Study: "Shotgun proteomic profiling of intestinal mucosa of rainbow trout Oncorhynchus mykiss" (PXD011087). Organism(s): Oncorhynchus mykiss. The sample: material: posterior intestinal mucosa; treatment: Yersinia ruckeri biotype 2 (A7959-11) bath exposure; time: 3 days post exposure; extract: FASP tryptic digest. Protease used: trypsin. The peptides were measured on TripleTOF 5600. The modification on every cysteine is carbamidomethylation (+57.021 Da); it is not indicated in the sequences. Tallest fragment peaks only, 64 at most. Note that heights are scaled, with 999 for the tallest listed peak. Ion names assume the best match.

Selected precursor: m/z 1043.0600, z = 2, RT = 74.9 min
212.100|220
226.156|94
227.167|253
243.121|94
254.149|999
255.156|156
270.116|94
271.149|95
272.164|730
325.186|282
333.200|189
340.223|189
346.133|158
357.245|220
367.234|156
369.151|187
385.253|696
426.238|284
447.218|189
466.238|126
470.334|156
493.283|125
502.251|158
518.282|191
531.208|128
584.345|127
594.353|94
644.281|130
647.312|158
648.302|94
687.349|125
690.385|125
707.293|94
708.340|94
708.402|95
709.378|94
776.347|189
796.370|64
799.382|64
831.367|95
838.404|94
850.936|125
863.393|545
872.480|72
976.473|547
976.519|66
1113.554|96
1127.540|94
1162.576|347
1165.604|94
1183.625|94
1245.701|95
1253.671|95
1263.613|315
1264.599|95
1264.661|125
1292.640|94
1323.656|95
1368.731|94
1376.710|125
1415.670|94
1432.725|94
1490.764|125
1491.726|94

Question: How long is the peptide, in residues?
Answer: Residues: 19.

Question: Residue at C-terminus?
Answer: Lysine, symbol K.

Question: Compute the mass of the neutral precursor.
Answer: Evaluating 2 × (m/z − 1.00728) gives 2084.105 Da.

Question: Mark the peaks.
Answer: b3-H2O 254.15; b3 272.16; internal-IPN 325.19; b4-H2O 367.23; internal-PNLT 426.24; y4 518.28; y5 647.31; y6 776.35; y15^2 850.94; y7 863.39; y8 976.47; y10 1162.58; y11 1263.61; y12 1376.71; y13 1490.76

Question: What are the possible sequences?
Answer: GTLIIPNLTSVLSEEGQWK
P(correct): 0.99
Lower-ranked matches: n/a

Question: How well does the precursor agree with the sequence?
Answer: The calculated m/z is 1043.0650, so the error is -4.8 ppm.

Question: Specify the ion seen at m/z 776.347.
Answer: m/z 776.347 is y6: the last 6 residues (EEGQWK), charge 1+.